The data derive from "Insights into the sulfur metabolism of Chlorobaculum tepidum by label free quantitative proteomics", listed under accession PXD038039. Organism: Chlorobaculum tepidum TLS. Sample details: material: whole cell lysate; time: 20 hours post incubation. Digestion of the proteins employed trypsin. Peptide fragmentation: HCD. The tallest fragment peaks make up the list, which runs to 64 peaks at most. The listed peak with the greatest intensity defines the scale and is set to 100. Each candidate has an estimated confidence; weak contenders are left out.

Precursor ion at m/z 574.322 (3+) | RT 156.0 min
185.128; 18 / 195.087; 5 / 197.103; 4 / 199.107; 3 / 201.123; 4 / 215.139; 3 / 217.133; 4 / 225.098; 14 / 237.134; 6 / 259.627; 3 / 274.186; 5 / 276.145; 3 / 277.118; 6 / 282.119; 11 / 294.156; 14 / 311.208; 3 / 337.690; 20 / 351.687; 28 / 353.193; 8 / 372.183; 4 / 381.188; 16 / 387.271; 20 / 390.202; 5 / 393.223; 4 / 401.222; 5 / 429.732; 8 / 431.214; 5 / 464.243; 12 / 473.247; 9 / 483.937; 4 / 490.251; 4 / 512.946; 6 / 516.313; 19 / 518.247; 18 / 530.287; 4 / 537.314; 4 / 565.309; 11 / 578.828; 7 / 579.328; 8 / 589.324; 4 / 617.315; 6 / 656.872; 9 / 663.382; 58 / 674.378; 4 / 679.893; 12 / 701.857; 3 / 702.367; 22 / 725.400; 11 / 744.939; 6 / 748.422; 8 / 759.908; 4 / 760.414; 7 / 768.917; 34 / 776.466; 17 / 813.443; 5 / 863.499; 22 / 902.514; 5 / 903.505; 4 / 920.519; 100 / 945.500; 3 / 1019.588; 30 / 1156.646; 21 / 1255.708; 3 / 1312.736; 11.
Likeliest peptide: AISHGVHVGSIFELVR - 99%
Share of listed intensity explained: 81%
From protein: Tryptophan synthase alpha chain (trpA, Q8KEZ7)
Protein positions: 69-84
Organism: Chlorobaculum tepidum
Measured neutral mass: 1719.944 Da
Residues the ladder does not order: A1-I2, V15-R16
Ion assignments:
- 920.52: y8
- 663.38: y5
- 768.92: y14^2+
- 1019.59: y9
- 351.69: b7^2+
- 863.50: y7
- 702.37: b7
- 1156.65: y10
- 387.27: y3
- 516.31: y4
- 185.13: b2
- 776.47: y6
- 381.19: int(SHGV)
- 225.10: int(SH)
- 294.16: int(HGV)
- 464.24: b10-H2O^2+
- 565.31: b6
- 725.40: y13^2+
- 1312.74: y12
- 282.12: int(SHG)
- 473.25: b10^2+
- 656.87: y12^2+
- 429.73: b9^2+
- 579.33: y10^2+ isotope
- 578.83: y10^2+
- 512.95: y14^3+
- 237.13: int(VH)
- 277.12: int(FE)
- 902.51: y8-H2O
- 401.22: b8^2+
- 195.09: int(HG)
- 390.20: int(IFE)
- 431.21: int(HGVH)
- 274.19: y2
- 201.12: int(IS)
- 483.94: y13^3+
- 393.22: int(GVHV)
- 759.91: y14-H2O^2+
- 537.31: a6
- 197.10: int(SH-CO)
- 1255.71: y11